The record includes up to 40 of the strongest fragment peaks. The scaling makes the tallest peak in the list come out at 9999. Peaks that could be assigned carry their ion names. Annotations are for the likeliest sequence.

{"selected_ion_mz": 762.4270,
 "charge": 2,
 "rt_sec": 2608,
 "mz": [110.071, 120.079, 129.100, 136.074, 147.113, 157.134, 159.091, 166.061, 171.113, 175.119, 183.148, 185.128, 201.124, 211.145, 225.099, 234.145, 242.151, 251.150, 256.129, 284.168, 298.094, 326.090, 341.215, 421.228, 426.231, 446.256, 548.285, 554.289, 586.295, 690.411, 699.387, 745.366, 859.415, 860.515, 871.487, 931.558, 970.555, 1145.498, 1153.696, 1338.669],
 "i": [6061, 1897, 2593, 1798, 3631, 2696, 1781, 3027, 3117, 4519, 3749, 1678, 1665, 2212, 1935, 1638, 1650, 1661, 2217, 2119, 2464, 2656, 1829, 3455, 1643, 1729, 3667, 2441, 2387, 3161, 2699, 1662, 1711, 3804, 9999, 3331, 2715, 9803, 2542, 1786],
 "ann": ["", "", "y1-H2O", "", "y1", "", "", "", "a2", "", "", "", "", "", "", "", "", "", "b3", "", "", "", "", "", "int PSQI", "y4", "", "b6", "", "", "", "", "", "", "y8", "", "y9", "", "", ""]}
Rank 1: PTGLNAVPSQILEGK
Confidence: 55%
Other possibilities: other 45%
Precursor neutral mass: 1522.839 Da

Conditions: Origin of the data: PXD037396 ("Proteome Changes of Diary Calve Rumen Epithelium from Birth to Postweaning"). organism=Bos taurus. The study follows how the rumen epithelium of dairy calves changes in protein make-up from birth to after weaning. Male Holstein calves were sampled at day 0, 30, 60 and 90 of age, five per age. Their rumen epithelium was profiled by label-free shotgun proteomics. Protease: trypsin. Mass spectrometer: Q Exactive HF. Fragmentation method: HCD.